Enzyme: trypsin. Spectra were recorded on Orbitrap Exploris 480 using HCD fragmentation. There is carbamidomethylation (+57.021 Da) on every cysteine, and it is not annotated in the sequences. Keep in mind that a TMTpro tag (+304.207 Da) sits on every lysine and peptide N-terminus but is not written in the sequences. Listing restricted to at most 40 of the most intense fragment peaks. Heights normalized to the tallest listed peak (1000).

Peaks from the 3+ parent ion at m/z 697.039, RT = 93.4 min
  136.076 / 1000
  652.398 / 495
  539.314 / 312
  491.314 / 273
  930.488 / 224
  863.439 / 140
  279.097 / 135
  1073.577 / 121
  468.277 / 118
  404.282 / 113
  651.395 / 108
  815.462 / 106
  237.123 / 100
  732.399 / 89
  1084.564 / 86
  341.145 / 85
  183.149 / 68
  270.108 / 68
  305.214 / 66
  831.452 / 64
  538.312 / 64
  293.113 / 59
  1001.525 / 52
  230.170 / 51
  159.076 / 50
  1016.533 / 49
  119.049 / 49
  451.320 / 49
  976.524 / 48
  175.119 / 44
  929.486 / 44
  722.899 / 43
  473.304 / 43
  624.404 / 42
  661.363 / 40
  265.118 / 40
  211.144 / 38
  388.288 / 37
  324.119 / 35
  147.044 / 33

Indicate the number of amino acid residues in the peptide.
The peptide is 17 residues long.

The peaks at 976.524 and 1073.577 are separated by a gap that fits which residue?
The peaks are 97.053 apart, matching proline (P) with residue mass 97.053.

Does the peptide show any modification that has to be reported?
Negative.

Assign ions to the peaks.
{"y1 +R": 175.119, "y6": 661.363, "y7 +A": 732.399, "y8 +M": 863.439, "y9 +L": 976.524, "y10 +P": 1073.577, "b1 +V": 404.282, "b2 +S": 491.314, "b5 +PQD": 831.452, "b7 +AN": 1016.533, "b2-18": 473.304, "internal-PQD": 341.145, "intact tag": 305.214}

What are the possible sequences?
VSPQDANPLMANGTLTR
Certainty: 0.99

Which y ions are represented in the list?
y1, y6, y7, y8, y9 and y10.